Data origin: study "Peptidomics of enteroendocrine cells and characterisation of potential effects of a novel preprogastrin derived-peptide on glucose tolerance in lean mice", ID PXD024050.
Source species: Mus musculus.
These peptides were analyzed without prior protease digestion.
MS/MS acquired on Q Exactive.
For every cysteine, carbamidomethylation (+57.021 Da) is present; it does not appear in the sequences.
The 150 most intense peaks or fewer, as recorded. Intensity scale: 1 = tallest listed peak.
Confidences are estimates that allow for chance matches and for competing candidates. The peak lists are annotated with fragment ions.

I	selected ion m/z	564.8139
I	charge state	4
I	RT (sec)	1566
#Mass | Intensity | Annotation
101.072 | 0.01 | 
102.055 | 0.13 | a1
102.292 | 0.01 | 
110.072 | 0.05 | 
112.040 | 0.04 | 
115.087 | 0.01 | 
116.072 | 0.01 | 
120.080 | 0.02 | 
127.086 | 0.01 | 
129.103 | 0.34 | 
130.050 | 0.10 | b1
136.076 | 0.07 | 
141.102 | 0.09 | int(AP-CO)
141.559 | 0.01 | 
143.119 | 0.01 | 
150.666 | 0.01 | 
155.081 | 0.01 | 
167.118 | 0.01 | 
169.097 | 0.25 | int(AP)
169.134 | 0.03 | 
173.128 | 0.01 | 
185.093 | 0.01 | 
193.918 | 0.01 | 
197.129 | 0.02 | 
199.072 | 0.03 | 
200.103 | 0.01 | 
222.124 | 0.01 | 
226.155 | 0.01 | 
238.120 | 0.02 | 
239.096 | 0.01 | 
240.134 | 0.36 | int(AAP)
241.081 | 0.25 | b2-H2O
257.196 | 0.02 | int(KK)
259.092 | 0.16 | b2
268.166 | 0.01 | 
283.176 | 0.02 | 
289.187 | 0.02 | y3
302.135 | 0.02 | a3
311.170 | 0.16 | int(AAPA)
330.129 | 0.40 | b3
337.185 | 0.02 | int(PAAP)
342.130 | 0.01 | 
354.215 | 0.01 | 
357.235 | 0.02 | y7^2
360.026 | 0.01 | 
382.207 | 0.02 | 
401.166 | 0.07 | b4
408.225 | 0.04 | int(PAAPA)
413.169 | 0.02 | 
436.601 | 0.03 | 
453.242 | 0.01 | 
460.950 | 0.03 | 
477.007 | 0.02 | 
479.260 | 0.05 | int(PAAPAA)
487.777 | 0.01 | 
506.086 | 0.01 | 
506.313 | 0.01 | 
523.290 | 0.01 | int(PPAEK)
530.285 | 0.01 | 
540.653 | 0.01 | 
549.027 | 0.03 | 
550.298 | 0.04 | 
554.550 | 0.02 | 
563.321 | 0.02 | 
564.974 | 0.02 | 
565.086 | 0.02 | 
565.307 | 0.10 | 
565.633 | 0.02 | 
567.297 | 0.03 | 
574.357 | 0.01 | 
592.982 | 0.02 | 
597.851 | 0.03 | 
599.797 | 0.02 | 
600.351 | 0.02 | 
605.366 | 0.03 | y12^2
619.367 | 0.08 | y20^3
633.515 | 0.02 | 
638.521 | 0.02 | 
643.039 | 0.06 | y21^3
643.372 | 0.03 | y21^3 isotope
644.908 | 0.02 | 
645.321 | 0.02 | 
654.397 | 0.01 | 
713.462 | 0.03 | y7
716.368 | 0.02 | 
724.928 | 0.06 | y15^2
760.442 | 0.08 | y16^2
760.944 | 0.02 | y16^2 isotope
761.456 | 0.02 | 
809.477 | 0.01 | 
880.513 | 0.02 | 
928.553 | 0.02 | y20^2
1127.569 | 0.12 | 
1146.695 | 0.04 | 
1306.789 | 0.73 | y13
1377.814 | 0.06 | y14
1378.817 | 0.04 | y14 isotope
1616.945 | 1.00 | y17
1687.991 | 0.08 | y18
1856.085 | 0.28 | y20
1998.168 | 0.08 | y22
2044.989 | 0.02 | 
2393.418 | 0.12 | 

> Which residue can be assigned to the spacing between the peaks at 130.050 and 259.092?
The spacing of 129.042 matches glutamate (E), whose residue mass is 129.043.

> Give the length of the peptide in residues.
It has 24 residues.

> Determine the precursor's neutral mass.
2255.226 Da, the result of (m/z minus 1.00728) times 4.

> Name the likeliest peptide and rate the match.
[Acetyl]-SEAAPAAPAAAPPAEKAPAKKKAA
Confidence in the match: 0.99

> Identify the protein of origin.
Histone H1.2 (H1-2, P15864), residues 2 to 25.

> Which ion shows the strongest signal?
m/z 1616.945 is y17: the last 17 residues (PAAAPPAEKAPAKKKAA), charge 1+.